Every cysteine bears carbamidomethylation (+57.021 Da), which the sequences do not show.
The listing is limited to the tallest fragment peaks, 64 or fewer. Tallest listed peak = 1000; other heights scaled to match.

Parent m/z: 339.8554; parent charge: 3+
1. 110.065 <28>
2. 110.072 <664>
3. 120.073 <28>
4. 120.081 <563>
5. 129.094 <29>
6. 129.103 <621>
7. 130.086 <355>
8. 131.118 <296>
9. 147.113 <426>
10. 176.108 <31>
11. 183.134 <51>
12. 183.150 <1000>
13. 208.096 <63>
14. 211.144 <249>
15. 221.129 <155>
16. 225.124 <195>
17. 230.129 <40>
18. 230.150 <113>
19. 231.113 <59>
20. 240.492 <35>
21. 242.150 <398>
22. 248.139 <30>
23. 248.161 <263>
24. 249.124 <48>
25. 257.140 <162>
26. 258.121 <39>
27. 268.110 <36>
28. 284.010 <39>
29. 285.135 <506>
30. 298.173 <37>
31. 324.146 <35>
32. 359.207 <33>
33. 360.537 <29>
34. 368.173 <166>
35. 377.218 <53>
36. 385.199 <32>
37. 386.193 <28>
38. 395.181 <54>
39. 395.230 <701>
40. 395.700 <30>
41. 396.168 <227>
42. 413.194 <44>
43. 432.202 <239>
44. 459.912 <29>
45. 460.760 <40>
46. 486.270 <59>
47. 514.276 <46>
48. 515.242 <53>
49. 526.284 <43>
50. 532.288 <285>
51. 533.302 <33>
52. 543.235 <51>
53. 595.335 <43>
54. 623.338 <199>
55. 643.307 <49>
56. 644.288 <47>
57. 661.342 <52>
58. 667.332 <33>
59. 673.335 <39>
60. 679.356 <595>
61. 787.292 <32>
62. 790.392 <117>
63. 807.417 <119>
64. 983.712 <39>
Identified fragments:
m/z 110.072: immonium H
m/z 120.081: immonium F
m/z 129.103: y1-H2O
m/z 130.086: y1-NH3
m/z 147.113: y1
m/z 183.150: a2
m/z 211.144: b2
m/z 221.129: internal-FT-CO
m/z 230.150: y2-H2O
m/z 231.113: internal-FT-H2O
m/z 242.150: internal-LQ
m/z 248.161: y2
m/z 249.124: internal-FT
m/z 257.140: internal-FH-CO
m/z 285.135: internal-FH
m/z 377.218: y3-H2O
m/z 395.230: y3
m/z 395.700: y6-NH3^2
m/z 413.194: internal-QFH
m/z 432.202: internal-FHF
m/z 486.270: b4
m/z 514.276: y4-H2O
m/z 532.288: y4
m/z 595.335: a5
m/z 623.338: b5
m/z 661.342: y5-H2O
m/z 679.356: y5
m/z 790.392: y6-NH3
m/z 807.417: y6
Candidates:
  PLQFHFTK (confidence 0.99)
Intensity explained: 80%
Species: Homo sapiens
Order taken from the database: P1-L2

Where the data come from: Organism of origin: Homo sapiens. The technique used to fragment the peptides was HCD.